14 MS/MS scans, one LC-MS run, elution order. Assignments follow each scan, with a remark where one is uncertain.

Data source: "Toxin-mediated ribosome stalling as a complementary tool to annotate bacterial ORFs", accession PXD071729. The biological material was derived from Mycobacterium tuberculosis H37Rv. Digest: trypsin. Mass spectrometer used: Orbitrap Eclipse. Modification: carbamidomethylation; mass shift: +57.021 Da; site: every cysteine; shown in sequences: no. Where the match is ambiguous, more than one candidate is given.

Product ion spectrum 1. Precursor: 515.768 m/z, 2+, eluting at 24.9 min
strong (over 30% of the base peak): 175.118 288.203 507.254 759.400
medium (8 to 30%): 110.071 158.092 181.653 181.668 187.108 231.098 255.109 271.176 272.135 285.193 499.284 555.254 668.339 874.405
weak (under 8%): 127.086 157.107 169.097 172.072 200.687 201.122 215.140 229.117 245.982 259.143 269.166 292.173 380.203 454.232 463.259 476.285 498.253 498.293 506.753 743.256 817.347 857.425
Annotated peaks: 175.118 is y1 +R, 476.285 is y4 +LST, 759.400 is y7 +PGE, 380.203 is y7^2, 272.135 is b2 +RD, 555.254 is b5 +PGE, 668.339 is b6 +L, 157.107 is y1-H2O, 158.092 is y1-NH3, 259.143 is y2-NH3, 255.109 is b2-NH3, 506.753 is p-H2O^2, 507.254 is p-NH3^2, 201.122 is int. LS
Putative peptide: RDPGELSTR, high

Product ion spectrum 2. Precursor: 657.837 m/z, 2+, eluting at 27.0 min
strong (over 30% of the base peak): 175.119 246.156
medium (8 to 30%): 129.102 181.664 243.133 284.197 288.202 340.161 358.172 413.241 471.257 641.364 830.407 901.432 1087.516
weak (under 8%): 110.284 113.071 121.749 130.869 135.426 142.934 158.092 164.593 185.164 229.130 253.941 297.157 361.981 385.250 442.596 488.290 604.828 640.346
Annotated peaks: 175.119 is y1 +R, 830.407 is y7, 901.432 is y8 +A, 1087.516 is y10 +GE, 158.092 is y1-NH3, 358.172 is y6-H2O^2
Putative peptide: KVGEAPVNSEER, fairly high

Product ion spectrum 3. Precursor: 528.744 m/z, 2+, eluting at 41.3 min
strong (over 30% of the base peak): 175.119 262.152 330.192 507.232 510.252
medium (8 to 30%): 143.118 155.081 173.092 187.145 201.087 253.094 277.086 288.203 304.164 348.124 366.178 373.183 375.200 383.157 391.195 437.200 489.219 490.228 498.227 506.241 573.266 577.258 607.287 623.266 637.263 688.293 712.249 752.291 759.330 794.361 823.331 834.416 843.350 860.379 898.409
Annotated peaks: 175.119 is y1 +R, 607.287 is y5, 898.409 is y8 +GSF, 712.249 is b7, 834.416 is y8-CH4SO
Putative peptide: GTGSFDM(ox)AVR, fairly high

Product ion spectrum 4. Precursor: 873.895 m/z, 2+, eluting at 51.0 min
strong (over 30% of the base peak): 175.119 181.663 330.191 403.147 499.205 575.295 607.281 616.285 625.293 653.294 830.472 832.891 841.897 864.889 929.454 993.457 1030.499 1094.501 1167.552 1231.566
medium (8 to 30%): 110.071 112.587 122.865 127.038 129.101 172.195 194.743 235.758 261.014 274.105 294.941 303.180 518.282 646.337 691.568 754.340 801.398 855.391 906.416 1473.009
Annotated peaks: 175.119 is y1 +R, 518.282 is y4 +PM(ox)V, 575.295 is y5 +G, 646.337 is y6 +A, 906.416 is y8 +ME, 993.457 is y9 +S, 1094.501 is y10 +T, 1231.566 is y11 +H, 616.285 is y11^2, 274.105 is b3 +TGD, 403.147 is b4 +E, 653.294 is b6 +IH, 754.340 is b7 +T, 929.454 is y9-CH4SO, 1030.499 is y10-CH4SO, 607.281 is y11-H2O^2, 625.293 is a6, 841.897 is p-CH4SO^2, 864.889 is p-H2O^2, 110.071 is imm H
Putative peptide: TGDEIHTSMEAGPM(ox)VR, high

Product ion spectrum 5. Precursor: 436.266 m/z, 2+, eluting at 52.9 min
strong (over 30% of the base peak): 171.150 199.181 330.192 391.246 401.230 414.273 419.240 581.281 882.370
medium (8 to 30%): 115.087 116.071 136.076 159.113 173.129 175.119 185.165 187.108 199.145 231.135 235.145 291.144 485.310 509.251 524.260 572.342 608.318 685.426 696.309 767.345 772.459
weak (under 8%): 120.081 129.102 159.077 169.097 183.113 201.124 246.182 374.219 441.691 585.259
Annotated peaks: 246.182 is y2 +VK, 414.273 is y4 +PA, 485.310 is y5 +A, 572.342 is y6 +S, 685.426 is y7 +L, 772.459 is y8 +S, 187.108 is b2 +VS, 129.102 is y1-H2O, 169.097 is b2-H2O, 159.113 is a2
Putative peptide: VSLSAPAVK, fairly high

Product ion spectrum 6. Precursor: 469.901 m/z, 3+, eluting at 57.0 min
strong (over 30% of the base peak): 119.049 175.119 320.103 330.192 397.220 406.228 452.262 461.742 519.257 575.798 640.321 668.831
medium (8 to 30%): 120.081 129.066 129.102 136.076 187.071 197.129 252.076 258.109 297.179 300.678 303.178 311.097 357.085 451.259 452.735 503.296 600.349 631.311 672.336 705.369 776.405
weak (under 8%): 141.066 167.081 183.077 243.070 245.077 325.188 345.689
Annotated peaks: 175.119 is y1 +R, 297.179 is y4^2 +YVR, 397.220 is y6^2 +AE, 461.742 is y7^2 +E, 519.257 is y8^2 +D, 575.798 is y9^2 +I, 640.321 is y10^2 +E, 668.831 is y11^2 +G, 129.066 is b2 +AG, 258.109 is b3 +E, 705.369 is y5-NH3, 776.405 is y6-NH3, 452.735 is y7-H2O^2, 631.311 is y10-H2O^2, 187.071 is int. GE, 245.077 is int. DE, 136.076 is imm Y
Putative peptide: AGEIDEAEYVRR, high

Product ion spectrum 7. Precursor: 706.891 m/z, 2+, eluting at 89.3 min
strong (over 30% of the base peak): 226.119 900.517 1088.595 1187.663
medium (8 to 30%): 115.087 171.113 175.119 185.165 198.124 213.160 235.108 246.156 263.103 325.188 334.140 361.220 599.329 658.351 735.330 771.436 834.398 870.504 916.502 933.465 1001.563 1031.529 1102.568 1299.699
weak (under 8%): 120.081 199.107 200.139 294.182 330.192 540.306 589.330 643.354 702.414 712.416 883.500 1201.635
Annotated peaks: 175.119 is y1 +R, 658.351 is y6, 771.436 is y7 +L, 870.504 is y8 +V, 1299.699 is y13, 171.113 is b2 +IG
Putative peptide: IGSDGLVLEVSAPR, fairly high

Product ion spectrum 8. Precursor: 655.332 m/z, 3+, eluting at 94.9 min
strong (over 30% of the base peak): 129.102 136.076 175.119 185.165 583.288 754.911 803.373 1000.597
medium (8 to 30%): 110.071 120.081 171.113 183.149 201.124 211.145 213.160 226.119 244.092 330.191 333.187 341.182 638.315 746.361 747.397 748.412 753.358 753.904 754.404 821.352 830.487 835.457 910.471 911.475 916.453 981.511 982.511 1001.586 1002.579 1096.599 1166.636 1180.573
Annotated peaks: 175.119 is y1 +R, 333.187 is y3 +GT, 583.288 is y5 +SY, 746.361 is y6 +Y, 803.373 is y7 +G, 916.453 is y8 +L, 1180.573 is y10 +TY, 911.475 is y16^2, 638.315 is y11-H2O^2, 136.076 is imm Y
Putative peptide: AALGDDKLTYLGYSYGTR, fairly high

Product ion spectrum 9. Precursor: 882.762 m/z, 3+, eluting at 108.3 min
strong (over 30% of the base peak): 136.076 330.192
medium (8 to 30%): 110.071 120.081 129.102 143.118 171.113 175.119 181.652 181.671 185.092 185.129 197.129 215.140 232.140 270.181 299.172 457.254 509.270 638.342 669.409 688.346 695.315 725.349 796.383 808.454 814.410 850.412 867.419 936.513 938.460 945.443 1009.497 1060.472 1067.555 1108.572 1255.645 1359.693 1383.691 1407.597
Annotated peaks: 509.270 is y5, 725.349 is y7 +SE, 796.383 is y8 +A, 867.419 is y9 +A, 938.460 is y10 +A, 1009.497 is y11 +A, 1108.572 is y12 +V, 814.410 is b8, 945.443 is b9 +M, 1060.472 is b10 +D, 129.102 is y1-H2O, 120.081 is imm F, 136.076 is imm Y
Putative peptide: RTLEEGGAMDYTTIVAAAASESAGFK, fairly high
Probable second peptide in the scan: IGVLGAGMMGAGIAYVSAK, charge 2, m/z 883.47; its peaks: 171.113 is b2, 270.181 is b3, 808.454 is y8, 936.513 is y10, 1067.555 is y11

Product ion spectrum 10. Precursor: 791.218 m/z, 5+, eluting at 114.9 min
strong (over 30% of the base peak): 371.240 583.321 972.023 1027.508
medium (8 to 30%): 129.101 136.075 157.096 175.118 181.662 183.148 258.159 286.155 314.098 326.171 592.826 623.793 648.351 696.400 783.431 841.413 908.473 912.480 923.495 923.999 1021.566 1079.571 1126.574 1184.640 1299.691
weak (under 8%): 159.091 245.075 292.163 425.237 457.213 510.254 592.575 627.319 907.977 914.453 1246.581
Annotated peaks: 292.163 is y7^3, 1299.691 is y11, 923.495 is y17^2, 972.023 is y18^2 +P, 648.351 is y18^3, 1021.566 is y19^2 +V, 157.096 is b2 +GV, 1184.640 is y10-H2O, 129.101 is a2, 326.171 is int. PLD, 425.237 is int. PLDV, 457.213 is int. PMLD, 510.254 is int. PSPLD, 627.319 is int. PMLDAV, 136.075 is imm Y, 923.999 is y17^2 iso1
Putative peptide: GVQPMLDAVVDYLPSPLDVPPAIGHAPAKEDEEVVRK, low
Probable second peptide in the scan: WVASVEELM(ox)NAVDESIPDPVR, charge 3, m/z 791.39; its peaks: 175.118 is y1, 286.155 is b2, 371.240 is y3, 583.321 is y5, 696.400 is y6, 912.480 is y8, 1027.508 is y9, 1126.574 is y10, 1246.581 is b11

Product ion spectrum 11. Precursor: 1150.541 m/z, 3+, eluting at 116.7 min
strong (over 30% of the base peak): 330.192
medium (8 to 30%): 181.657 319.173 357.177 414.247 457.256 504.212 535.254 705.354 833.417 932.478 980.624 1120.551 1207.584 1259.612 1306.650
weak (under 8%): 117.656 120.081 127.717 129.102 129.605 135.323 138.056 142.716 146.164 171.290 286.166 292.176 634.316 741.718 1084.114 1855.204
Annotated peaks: 319.173 is y3 +GSR, 535.254 is y5 +TD, 634.316 is y6 +V, 705.354 is y7 +A, 833.417 is y8 +Q, 932.478 is y9 +V, 1120.551 is y11 +ST, 1207.584 is y12 +S, 1306.650 is y13 +V, 357.177 is b3 +VEQ, 504.212 is b4 +M(ox)
Putative peptide: VEQM(ox)IAQGQWAEAQDELAEVSSTVQAVTDGSR, fairly high

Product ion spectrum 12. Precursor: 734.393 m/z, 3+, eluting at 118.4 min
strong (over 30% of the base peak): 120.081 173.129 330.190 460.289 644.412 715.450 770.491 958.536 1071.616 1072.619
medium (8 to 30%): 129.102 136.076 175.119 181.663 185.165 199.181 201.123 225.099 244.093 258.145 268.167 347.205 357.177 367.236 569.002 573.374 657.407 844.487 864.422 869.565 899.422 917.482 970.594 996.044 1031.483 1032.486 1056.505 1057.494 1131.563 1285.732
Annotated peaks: 175.119 is y1 +R, 347.205 is y3 +TA, 460.289 is y4 +L, 573.374 is y5 +L, 644.412 is y6 +A, 715.450 is y7 +A, 844.487 is y8 +E, 958.536 is y9 +N, 1071.616 is y10 +I, 201.123 is b2 +TV, 258.145 is b3 +G, 1031.483 is b11, 899.422 is b10-H2O, 173.129 is a2, 244.093 is int. NE, 357.177 is int. INE, 1032.486 is b11 iso1
Putative peptide: TVGMTGADLANVINEAALLTAR, high

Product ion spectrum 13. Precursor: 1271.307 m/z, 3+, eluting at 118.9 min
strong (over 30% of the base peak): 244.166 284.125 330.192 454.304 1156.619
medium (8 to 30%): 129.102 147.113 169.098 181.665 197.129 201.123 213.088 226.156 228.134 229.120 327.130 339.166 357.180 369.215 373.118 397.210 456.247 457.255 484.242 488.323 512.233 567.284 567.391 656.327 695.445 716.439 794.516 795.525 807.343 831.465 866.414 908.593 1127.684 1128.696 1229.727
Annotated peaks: 147.113 is y1 +K, 244.166 is y2 +P, 454.304 is y4 +PL, 567.391 is y5 +L, 695.445 is y6 +Q, 794.516 is y7 +V, 1127.684 is y10 +GYI, 229.120 is b2 +DL, 397.210 is b4 +PA, 512.233 is b5 +D, 129.102 is y1-H2O, 226.156 is y2-H2O, 201.123 is a2, 369.215 is a4, 484.242 is a5, 284.125 is int. PAD, 327.130 is int. NPD, 339.166 is int. LNE-H2O, 357.180 is int. LNE, 373.118 is int. PDC, 795.525 is y7 iso1, 1128.696 is y10 iso1
Putative peptide: DLPADISTATLNETIDELNANPDCTGYIVQLPLPK, fairly high

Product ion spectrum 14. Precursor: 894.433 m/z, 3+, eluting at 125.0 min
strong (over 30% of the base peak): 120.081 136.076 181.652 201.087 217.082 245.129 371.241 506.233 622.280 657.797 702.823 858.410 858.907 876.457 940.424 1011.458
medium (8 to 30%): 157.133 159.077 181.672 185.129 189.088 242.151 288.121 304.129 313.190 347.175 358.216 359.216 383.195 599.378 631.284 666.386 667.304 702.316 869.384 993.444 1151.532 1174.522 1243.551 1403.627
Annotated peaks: 869.384 is b8, 940.424 is b9 +A, 1011.458 is b10 +A, 506.233 is b10^2, 1174.522 is b11 +Y, 631.284 is b12^2 +S, 1403.627 is b14 +AA, 702.316 is b14^2, 858.410 is b17^2 +LQA, 201.087 is y2-H2O, 288.121 is y3-H2O, 383.195 is b4-CH4SO, 993.444 is b10-H2O, 1243.551 is b12-H2O, 622.280 is b12-H2O^2, 657.797 is b13-H2O^2, 157.133 is int. AL-CO, 159.077 is int. SA, 185.129 is int. AL, 189.088 is int. SE-CO, 217.082 is int. SE, 242.151 is int. LQ, 313.190 is int. ALQ, 347.175 is int. QAF, 120.081 is imm F, 136.076 is imm Y, 702.823 is b14^2 iso1, 858.907 is b17^2 iso1
Putative peptide: ELM(ox)GAHDVAAYSAALQAFLSAELSEA, fairly high